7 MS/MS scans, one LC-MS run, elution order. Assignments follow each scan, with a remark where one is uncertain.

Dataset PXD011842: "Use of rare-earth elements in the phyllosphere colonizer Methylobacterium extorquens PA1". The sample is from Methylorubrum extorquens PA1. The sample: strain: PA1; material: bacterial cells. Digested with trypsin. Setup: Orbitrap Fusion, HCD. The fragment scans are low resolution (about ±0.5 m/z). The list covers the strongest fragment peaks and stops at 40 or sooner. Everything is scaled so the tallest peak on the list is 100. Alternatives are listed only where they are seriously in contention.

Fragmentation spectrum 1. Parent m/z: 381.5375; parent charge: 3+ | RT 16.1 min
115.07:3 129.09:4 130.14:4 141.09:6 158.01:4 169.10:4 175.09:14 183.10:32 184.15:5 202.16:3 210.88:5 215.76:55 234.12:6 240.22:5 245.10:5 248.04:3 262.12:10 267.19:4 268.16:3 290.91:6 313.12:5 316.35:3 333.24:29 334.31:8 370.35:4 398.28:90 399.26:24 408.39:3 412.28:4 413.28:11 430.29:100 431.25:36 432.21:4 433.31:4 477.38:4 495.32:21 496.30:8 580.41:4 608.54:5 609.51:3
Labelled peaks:
ion	m/z
y1	175.09
b4	430.29
b4^2	215.76
b4-NH3	413.28
b4+i	431.25
Candidate: AM(+15.99)PNLPASIGR, probability 0.75
Precursor neutral mass: 1141.591 Da

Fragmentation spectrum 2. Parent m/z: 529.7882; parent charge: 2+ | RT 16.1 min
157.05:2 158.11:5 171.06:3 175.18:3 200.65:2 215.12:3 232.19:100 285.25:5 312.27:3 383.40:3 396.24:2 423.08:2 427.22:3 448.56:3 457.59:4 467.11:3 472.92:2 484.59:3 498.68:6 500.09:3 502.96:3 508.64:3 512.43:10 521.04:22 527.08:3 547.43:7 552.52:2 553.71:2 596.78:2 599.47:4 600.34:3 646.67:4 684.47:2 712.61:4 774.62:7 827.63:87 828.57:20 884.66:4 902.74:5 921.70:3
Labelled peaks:
ion	m/z
y1	175.18
y2	232.19
y5	547.43
y8	774.62
b3	285.25
b6	512.43
b7	599.47
b8	712.61
b9	827.63
b10	884.66
b5-NH3	396.24
precursor-H2O^2	521.04
b9+i	828.57
Candidate: AGRGAVSLDGR, probability 0.99
Calculated monoisotopic mass: 1057.5629 Da
Mass error: -1.0 ppm
Share of listed intensity explained: 77%
Precursor neutral mass: 1057.562 Da

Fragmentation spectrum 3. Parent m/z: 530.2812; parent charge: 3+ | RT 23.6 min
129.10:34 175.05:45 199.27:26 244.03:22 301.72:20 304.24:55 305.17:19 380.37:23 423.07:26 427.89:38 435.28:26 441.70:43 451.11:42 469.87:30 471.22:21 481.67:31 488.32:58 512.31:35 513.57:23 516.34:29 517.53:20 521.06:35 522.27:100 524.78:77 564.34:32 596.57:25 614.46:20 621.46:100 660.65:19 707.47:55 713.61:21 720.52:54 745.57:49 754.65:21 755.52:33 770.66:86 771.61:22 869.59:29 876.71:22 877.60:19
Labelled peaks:
ion	m/z
y5	435.28
y6	564.34
y8	720.52
y10	876.71
y11^2	488.32
y16^2	745.57
b6	614.46
b7	713.61
b8	770.66
b9	869.59
b6-H2O	596.57
b11^2 or b5	513.57
y7 or b13^2	621.46
b8+i	771.61
Candidate: VRAGETVGVVGESGSGK, probability 0.99
Calculated monoisotopic mass: 1587.8216 Da
Mass error: +0.1 ppm
Share of listed intensity explained: 38%
Precursor neutral mass: 1587.822 Da

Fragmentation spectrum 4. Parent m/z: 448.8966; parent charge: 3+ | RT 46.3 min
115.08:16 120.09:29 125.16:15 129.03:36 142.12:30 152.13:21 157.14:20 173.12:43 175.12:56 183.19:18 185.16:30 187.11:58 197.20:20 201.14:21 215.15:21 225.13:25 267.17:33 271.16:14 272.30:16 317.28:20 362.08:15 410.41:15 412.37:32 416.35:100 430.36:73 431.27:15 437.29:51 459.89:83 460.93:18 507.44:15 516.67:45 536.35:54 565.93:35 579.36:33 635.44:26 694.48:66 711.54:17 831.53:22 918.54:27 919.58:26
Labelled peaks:
ion	m/z
y1	175.12
y3	317.28
y5	579.36
y6	694.48
y7	831.53
y7^2	416.35
y8	918.54
y8^2	459.89
y9^2	516.67
y10^2	565.93
b2	215.15
y1-H2O	157.14
y4-H2O	430.36
y9-H2O^2	507.44
b2-H2O	197.20
y4-H2O+i	431.27
Candidate: LTVLSHDMMAAR, probability 0.99
Calculated monoisotopic mass: 1343.6690 Da
Mass error: -0.7 ppm
Share of listed intensity explained: 50%
Precursor neutral mass: 1343.668 Da

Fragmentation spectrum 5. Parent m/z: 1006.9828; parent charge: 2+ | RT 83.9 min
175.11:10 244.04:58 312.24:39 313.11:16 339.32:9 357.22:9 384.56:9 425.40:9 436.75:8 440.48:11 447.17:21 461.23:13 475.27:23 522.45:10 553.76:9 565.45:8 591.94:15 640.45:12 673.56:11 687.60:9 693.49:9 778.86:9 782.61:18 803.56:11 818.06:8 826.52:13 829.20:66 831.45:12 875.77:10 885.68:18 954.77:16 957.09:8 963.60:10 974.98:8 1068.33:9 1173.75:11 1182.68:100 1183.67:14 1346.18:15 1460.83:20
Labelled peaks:
ion	m/z
y1	175.11
y4	461.23
y7	782.61
y9	954.77
y11	1182.68
y11^2	591.94
y12^2	673.56
y13	1460.83
y15^2	829.20
y16^2	885.68
b2	244.04
b3	357.22
b7	831.45
b3-H2O	339.32
a6	640.45
a7	803.56
y11+i	1183.67
Candidate: WGLPVDYPMTASAYSAQR, probability 0.99
Calculated monoisotopic mass: 2011.9462 Da
Mass error: +2.4 ppm
Share of listed intensity explained: 59%
Precursor neutral mass: 2011.951 Da

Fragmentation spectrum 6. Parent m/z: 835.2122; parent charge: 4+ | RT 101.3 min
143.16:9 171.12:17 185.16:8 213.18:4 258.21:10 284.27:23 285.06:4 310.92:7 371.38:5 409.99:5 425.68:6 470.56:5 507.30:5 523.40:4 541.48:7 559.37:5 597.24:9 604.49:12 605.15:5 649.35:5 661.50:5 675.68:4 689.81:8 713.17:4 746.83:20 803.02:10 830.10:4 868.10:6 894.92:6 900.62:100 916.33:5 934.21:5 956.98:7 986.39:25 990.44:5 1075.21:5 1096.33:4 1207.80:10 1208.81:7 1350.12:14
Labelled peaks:
ion	m/z
y4	507.30
y10	1207.80
y12^2	689.81
y16^3	597.24
y24^3	900.62
b2	171.12
b3	284.27
b5	470.56
b6	541.48
b6-H2O	523.40
a2	143.16
y10^2 or y5-H2O	604.49
y24^2 or b26-H2O^2	1350.12
y10+i	1208.81
Candidate: AVLVSAVPPLMLKTEANPEGLPIEVFDGFRK, probability 0.90
Calculated monoisotopic mass: 3336.8156 Da
Mass error: +1.2 ppm
Share of listed intensity explained: 56%
Precursor neutral mass: 3336.820 Da

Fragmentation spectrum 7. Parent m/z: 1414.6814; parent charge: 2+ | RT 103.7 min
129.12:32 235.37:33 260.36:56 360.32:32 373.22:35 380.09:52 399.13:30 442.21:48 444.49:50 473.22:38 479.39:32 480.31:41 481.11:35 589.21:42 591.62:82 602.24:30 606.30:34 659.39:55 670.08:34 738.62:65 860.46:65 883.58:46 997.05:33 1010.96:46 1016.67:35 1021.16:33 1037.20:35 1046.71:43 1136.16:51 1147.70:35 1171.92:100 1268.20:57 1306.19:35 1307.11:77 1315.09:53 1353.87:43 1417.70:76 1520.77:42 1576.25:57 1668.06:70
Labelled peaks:
ion	m/z
y2	260.36
y4	444.49
y5	591.62
y6	738.62
y11	1353.87
y20^2	1171.92
y23^2	1315.09
b7	659.39
b10-H2O	1016.67
Candidate: AENGDTAFLDKPESEEEEVFFALLK, probability 0.90
Calculated monoisotopic mass: 2827.3440 Da
Mass error: +1.5 ppm
Share of listed intensity explained: 29%
Precursor neutral mass: 2827.348 Da